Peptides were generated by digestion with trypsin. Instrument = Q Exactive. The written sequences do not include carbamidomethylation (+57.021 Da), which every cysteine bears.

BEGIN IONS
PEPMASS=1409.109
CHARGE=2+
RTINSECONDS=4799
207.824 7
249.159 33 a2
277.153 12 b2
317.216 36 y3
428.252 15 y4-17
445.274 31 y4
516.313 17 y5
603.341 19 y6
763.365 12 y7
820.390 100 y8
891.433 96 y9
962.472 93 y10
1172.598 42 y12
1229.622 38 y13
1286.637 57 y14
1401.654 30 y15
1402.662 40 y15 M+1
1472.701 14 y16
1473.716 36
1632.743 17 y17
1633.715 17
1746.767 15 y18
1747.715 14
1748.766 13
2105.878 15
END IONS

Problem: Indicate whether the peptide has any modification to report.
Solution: None.

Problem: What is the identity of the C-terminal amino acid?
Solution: K (lysine).

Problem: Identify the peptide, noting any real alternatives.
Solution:
1. YISAYDDDQNCADGGPIAAGCSAQGLK [99%]

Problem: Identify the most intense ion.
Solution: You are looking at y8 at m/z 820.390, which corresponds to the last 8 residues (GCSAQGLK), charge 1+.

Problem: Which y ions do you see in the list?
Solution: y3, y4, y5, y6, y7, y8, y9, y10, y12, y13, y14, y15, y16, y17 and y18.

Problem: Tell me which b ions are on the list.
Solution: b2.